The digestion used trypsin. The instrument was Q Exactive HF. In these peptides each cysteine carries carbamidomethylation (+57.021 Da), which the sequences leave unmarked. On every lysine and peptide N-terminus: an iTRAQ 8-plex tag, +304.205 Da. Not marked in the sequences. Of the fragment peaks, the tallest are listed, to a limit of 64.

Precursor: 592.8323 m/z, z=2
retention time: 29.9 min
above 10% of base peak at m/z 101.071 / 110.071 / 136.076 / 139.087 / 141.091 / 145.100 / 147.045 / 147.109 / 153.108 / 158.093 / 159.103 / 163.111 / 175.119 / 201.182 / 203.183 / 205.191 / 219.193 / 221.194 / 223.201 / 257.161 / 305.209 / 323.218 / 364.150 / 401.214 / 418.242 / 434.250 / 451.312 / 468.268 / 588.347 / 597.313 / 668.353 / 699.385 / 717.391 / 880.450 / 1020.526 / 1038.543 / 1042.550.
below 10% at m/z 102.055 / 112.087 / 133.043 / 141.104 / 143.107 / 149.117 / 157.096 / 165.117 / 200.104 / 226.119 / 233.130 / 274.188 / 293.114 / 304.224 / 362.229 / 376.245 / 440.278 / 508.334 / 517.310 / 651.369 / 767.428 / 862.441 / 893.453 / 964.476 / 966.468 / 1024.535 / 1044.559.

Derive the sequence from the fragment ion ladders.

Taking the precursor at m/z 592.8323 with its charge of 2+, we get a neutral mass of 1183.650 Da.

The y ladder begins at 19.018 (water plus a proton) and is read from the C-terminus:
y1 175.119: +156.101 = R
y2 274.188: +99.069 = V
y4 418.242: +144.054 = a gap (could be G + S, in either order)
y5 517.310: +99.068 = V
y6 588.347: +71.037 = A
y7 717.391: +129.044 = E
Difference between MH+ and the last y ion: 467.27 = Y with the terminal +304.21

b ladder, read from the N-terminal end, beginning with a proton (1.007):
b1 468.268: +467.261 = Y with the terminal +304.21
b2 597.313: +129.045 = E
b3 668.353: +71.040 = A
b4 767.428: +99.075 = V

That gives YEAV[144.054 Da]VR; these steps do not settle the rest.

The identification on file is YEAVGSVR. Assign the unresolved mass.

The gap of 144.054 is GS, calculated 144.053.
Total: 1183.650 Da calculated, 1183.650 Da from the precursor.

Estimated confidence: 0.99
Marked peaks:
| m/z | ion |
|---|---|
| 175.119 | y1 |
| 274.188 | y2 |
| 418.242 | y4 |
| 517.310 | y5 |
| 588.347 | y6 |
| 717.391 | y7 |
| 468.268 | b1 |
| 597.313 | b2 |
| 668.353 | b3 |
| 767.428 | b4 |
| 158.093 | y1-NH3 |
| 257.161 | y2-NH3 |
| 401.214 | y4-NH3 |
| 699.385 | y7-H2O |
| 440.278 | a1 |
| 102.055 | E immonium |
| 112.087 | R-NH3 immonium |
| 136.076 | Y immonium |